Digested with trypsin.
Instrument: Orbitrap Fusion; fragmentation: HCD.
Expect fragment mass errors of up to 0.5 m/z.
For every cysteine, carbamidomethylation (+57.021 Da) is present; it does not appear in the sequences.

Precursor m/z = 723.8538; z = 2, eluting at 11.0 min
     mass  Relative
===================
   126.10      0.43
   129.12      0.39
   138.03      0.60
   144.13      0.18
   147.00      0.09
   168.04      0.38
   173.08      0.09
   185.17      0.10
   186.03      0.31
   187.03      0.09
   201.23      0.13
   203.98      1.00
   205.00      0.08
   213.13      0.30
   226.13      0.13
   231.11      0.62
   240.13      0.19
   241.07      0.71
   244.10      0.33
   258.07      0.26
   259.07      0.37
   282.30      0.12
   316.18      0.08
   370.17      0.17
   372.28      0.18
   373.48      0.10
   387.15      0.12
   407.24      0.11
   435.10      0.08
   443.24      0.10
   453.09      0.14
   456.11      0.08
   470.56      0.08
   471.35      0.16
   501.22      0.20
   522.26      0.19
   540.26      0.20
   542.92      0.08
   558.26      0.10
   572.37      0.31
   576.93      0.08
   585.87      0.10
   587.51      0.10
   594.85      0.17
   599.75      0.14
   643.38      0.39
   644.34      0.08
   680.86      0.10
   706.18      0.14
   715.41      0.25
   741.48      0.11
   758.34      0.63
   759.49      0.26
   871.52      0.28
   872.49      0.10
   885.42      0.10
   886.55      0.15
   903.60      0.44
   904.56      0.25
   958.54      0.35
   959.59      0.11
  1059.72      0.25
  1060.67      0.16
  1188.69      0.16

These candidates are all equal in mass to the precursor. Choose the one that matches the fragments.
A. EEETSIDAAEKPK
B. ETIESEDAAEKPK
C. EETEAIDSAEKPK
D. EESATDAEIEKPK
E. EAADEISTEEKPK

Option A, EEETSIDAAEKPK. b and y ion matches: 13 for A, 8 for B, 9 for C, 8 for D and 7 for E.

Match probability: 99%
Fragment matches: 241.07 -> b_2-H2O, 758.34 -> y_7, 231.11 -> a_2, 643.38 -> y_6, 129.12 -> y_1-H2O, 259.07 -> b_2, 958.54 -> y_9, 244.10 -> y_2, 572.37 -> y_5, 871.52 -> y_8, 759.49 -> y_7 iso1, 501.22 -> y_4, 372.28 -> y_3, 594.85 -> y_11²⁺, 370.17 -> b_3-H2O, 1188.69 -> y_11, 226.13 -> y_2-H2O, 959.59 -> y_9 iso1, 872.49 -> y_8 iso1, 558.26 -> b_5-H2O, 147.00 -> y_1, 644.34 -> y_6 iso1